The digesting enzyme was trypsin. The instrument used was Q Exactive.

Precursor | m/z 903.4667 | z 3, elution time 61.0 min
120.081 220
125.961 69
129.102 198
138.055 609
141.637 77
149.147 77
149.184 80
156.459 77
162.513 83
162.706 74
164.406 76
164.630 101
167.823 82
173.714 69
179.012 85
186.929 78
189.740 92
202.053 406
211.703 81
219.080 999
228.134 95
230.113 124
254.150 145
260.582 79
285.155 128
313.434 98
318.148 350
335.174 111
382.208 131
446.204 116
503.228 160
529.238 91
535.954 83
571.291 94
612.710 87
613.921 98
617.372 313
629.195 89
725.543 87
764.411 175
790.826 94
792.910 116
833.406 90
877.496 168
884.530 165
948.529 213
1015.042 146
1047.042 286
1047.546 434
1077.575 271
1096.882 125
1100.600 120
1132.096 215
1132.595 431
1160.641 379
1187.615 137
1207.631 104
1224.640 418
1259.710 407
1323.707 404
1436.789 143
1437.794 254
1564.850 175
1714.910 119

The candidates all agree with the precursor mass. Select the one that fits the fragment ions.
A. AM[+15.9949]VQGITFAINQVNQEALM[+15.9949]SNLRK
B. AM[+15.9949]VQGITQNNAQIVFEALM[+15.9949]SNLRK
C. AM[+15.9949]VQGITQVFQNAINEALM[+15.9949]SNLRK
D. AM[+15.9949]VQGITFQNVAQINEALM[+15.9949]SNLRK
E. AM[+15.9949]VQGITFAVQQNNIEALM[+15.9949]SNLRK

Best fit: B

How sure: very strong
Fragment matches: y5+ at 617.372 | y6+ at 764.411 | y7+ at 877.496 | y8+ at 948.529 | y9+ at 1077.575 | y10+ at 1224.640 | y11+ at 1323.707 | y12+ at 1436.789 | y13+ at 1564.850 | y18++ at 1047.042 | y20++ at 1132.096 | b2+ at 219.080 | b3+ at 318.148 | b4+ at 446.204 | b5+ at 503.228 | y1-H2O+ at 129.102 | y8-CH4SO+ at 884.530 | y10-CH4SO+ at 1160.641 | y11-CH4SO+ at 1259.710 | y18-CH4SO++ at 1015.042 | y21-NH3++ at 1187.615 | b3-CH4SO+ at 254.150 | b4-CH4SO+ at 382.208 | internal VQ at 228.134 | internal TQ at 230.113 | internal VQG at 285.155 | imm F at 120.081 | y18++ iso1 at 1047.546 | y20++ iso1 at 1132.595